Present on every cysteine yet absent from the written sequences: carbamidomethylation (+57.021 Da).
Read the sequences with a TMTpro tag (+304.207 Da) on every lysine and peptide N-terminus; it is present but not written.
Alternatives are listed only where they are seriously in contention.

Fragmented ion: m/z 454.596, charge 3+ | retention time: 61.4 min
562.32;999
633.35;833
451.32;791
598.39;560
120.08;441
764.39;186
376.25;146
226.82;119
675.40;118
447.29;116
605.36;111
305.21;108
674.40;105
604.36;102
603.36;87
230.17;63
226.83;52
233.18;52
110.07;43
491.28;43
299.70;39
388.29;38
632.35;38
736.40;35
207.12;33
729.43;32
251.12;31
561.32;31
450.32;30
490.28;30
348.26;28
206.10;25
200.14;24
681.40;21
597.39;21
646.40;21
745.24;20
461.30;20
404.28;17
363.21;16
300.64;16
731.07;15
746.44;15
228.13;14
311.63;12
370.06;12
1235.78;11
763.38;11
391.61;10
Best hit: AADAMFK (confidence 99%)
Modifications: only the fixed ones; Monoisotopic mass: 1360.7670 Da; Intensity explained: 77%; Order not shown by the fragments: none
What each peak is: 120.08 Imm-F, 299.70 y2^2, 305.21 intact tag, 348.26 a1, 376.25 b1, 447.29 b2, 451.32 y1, 562.32 b3, 598.39 y2, 605.36 a4, 633.35 b4, 729.43 y3, 736.40 a5, 764.39 b5

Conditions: Enzymatic digestion was performed using trypsin. Data were collected on Orbitrap Fusion Lumos.